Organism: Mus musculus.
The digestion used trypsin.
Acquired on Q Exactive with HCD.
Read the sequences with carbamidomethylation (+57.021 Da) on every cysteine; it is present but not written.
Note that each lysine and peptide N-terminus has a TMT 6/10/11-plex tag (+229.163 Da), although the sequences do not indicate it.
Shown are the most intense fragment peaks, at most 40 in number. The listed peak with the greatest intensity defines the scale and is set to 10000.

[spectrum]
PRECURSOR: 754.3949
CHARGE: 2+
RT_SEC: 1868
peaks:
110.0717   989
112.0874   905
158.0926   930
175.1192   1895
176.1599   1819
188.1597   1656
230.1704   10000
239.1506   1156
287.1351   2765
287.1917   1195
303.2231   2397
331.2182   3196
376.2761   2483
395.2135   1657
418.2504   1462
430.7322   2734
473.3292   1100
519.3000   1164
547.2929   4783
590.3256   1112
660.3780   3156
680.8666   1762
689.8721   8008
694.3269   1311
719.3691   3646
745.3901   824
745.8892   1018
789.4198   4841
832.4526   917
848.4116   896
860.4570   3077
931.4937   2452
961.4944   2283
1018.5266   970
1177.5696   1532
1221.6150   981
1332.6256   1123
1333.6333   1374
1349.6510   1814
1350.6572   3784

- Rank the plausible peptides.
  #1 TSELEAASSVRE (prob. 0.99)

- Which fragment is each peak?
  immonium R-NH3 = 112.0874; cleaved tag = 230.1704; y2-NH3 = 287.1351; a1 = 303.2231; b1 = 331.2182; b2 = 418.2504; a3 = 519.3000; b3 = 547.2929; b4 = 660.3780; b11^2 = 680.8666; y7 = 719.3691; precursor-H2O^2 = 745.3901; precursor-H2O^2 13C = 745.8892; b5 = 789.4198; y8 = 848.4116; b6 = 860.4570; b7 = 931.4937; y9 = 961.4944; b8 = 1018.5266; y11 = 1177.5696

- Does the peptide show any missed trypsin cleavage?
  The number of missed sites is 1: after R11.